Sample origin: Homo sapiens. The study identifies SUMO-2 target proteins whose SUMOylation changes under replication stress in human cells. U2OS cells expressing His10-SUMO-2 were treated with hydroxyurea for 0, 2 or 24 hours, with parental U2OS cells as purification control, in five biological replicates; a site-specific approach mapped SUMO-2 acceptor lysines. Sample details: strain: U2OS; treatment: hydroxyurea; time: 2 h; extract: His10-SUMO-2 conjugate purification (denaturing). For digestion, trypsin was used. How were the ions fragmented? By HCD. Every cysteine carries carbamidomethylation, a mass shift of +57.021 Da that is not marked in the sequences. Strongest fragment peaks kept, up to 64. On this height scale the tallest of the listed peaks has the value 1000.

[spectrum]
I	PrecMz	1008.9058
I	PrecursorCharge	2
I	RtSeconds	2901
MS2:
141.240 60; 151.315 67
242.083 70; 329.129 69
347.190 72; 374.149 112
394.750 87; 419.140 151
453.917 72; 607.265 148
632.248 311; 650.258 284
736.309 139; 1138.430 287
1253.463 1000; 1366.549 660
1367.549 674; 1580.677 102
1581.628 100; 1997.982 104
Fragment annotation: y5+ = 607.27, y6+ = 736.31, y9+ = 1138.43, y10+ = 1253.46, y11+ = 1366.55, b5+ = 650.26, b3-H2O+ = 419.14, b5-H2O+ = 632.25, int CNV = 374.15, y11+ M+1 = 1367.55
Putative IDs: {"EFCNVIDCNQENSCAR via the M+1 peak": "90%"}
Elemental formula: C78H122N26O31S3 | Organism: Homo sapiens